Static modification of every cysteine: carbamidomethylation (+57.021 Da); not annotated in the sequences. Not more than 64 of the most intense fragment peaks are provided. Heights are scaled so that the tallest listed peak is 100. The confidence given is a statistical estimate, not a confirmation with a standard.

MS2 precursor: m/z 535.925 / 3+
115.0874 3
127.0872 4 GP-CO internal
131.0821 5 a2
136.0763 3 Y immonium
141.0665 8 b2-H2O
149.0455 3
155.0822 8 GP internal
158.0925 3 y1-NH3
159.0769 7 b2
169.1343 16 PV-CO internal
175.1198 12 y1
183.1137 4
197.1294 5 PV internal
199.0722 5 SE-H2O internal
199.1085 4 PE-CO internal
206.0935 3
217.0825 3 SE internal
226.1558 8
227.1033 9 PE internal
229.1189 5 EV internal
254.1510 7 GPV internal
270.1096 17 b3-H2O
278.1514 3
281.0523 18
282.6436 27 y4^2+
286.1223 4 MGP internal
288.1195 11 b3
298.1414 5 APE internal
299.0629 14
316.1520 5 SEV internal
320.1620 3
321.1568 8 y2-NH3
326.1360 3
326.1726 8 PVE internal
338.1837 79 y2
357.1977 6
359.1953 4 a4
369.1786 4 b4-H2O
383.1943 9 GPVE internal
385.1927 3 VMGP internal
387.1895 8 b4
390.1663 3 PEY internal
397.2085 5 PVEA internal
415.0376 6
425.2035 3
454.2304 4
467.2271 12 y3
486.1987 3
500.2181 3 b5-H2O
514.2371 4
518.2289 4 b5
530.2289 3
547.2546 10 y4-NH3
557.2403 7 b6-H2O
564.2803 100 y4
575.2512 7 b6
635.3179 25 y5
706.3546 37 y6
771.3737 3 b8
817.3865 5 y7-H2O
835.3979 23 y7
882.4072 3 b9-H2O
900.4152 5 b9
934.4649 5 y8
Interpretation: ASEVMGPVEAAPEYR
Conf.: 99%
Not ruled out: none
Modifications: none
Elemental formula: C69H108N18O24S
Monoisotopic mass: 1604.7505 Da
Explained intensity: 86%
Protein: U4/U6 small nuclear ribonucleoprotein Prp31 (PRPF31, Q8WWY3)
Residues the ladder does not order: A1-S2

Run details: Source organism: Homo sapiens. Proteolysis: trypsin. The peptide ions were fragmented by HCD.